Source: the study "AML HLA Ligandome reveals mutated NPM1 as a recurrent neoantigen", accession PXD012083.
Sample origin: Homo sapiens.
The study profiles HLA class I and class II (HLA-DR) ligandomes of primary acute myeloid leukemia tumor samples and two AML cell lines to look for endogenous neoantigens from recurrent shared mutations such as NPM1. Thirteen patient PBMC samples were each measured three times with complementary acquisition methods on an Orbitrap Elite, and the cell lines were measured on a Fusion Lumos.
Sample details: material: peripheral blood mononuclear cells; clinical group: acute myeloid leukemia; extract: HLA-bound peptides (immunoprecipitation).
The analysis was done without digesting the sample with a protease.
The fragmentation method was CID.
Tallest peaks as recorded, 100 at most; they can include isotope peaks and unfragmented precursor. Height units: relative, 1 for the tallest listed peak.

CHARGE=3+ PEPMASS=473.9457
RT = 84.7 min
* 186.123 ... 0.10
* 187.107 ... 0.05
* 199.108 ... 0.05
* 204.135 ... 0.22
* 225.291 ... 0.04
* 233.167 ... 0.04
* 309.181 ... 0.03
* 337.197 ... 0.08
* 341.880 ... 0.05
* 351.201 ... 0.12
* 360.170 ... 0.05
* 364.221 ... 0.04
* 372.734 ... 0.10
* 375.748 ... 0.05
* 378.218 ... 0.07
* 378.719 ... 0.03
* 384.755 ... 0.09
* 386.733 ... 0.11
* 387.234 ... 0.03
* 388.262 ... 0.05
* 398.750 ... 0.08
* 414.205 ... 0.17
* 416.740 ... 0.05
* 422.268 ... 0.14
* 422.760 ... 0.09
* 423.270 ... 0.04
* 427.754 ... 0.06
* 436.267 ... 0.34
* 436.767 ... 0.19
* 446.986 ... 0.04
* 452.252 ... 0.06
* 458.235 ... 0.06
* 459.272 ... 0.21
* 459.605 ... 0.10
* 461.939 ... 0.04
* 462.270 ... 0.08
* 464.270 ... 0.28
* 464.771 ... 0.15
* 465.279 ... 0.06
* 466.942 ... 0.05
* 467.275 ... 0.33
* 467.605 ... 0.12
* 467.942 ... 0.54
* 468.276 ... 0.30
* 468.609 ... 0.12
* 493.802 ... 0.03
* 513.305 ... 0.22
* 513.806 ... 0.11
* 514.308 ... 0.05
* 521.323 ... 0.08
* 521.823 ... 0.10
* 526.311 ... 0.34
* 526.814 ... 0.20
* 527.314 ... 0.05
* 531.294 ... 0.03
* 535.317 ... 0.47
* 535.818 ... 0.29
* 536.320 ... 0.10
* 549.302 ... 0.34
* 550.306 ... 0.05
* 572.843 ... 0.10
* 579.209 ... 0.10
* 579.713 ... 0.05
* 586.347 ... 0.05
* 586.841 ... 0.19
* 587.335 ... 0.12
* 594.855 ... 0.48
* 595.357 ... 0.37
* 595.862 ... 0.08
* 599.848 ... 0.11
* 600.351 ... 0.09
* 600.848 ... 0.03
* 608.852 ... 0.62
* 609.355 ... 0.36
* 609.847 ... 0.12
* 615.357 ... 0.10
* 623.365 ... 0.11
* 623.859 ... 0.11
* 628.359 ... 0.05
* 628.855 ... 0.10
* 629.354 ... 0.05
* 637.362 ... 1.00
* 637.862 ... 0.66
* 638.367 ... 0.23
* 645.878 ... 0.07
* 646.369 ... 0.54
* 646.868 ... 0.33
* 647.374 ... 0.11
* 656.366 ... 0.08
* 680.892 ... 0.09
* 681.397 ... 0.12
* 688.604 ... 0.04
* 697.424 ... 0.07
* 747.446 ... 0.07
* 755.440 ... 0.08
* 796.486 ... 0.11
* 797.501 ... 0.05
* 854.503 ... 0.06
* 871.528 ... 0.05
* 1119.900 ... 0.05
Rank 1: RRFVNVVPTFGK
Match probability: 0.99
Elemental formula: C66H106N20O15 | Theoretical neutral mass: 1418.8147 Da | Share of listed intensity explained: 54% | Taxon: Homo sapiens | Observed mass: 1418.815 Da | Order not shown by the fragments: R1-N5
Matched peaks: 204.135: y2+, 351.201: y3+, 452.252: y4+, 549.302: y5+, 747.446: y7+, 337.197: b5++, 386.733: b6++, 871.528: b7+, 436.267: b7++, 535.317: b9++, 608.852: b10++, 637.362: b11++, 186.123: y2-H2O+, 187.107: y2-NH3+, 531.294: y5-H2O+, 623.365: y11-H2O++, 656.366: b5-NH3+, 378.218: b6-NH3++, 854.503: b7-NH3+, 427.754: b7-NH3++, 526.311: b9-H2O++, 599.848: b10-H2O++, 628.359: b11-H2O++, 628.855: b11-NH3++, 467.942: precursor-H2O+++, 199.108: int. PT, 378.719: b6-NH3++ isotope, 387.234: b6++ isotope, 436.767: b7++ isotope, 468.276: precursor-H2O+++ isotope, 468.609: precursor-H2O+++ 2nd isotope, 526.814: b9-H2O++ isotope, 527.314: b9-H2O++ 2nd isotope, 535.818: b9++ isotope, 536.320: b9++ 2nd isotope, 550.306: y5+ isotope, 600.351: b10-H2O++ isotope, 600.848: b10-H2O++ 2nd isotope, 609.355: b10++ isotope, 629.354: b11-NH3++ isotope, 637.862: b11++ isotope, 638.367: b11++ 2nd isotope